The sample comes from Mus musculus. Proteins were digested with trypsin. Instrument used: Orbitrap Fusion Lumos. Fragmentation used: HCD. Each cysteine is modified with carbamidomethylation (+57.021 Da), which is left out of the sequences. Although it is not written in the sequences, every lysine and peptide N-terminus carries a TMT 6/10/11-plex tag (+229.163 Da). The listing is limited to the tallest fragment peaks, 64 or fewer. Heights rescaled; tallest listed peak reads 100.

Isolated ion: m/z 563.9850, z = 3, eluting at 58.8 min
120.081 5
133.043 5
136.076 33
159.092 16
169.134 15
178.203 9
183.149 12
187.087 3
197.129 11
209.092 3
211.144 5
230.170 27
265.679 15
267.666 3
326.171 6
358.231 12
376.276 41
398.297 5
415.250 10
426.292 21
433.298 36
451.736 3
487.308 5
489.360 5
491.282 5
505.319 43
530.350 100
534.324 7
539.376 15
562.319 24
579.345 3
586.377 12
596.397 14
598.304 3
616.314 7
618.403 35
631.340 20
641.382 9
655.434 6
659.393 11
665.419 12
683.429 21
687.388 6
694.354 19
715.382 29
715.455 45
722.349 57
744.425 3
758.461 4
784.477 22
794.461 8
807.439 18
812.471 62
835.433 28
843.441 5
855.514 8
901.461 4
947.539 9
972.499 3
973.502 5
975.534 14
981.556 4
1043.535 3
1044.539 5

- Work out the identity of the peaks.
  120.081: imm. F
133.043: imm. C(cam)
230.170: tag ion
265.679: y3^2+
326.171: internal PVE
358.231: b1
376.276: y1
415.250: b2
433.298: y2
530.350: y3
534.324: a3
562.319: b3
641.382: y4-H2O
659.393: y4
694.354: a4
722.349: b4
758.461: y5
807.439: a5
835.433: b5
855.514: y6

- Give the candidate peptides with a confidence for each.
  QGFCIPVEPGK
Probability correct: 99%

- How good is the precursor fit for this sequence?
  Theoretical m/z = 563.9848, thus error = +0.4 ppm.

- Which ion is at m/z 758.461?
  m/z 758.461 is identified as y5, representing the last 5 residues (VEPGK), charge 1+.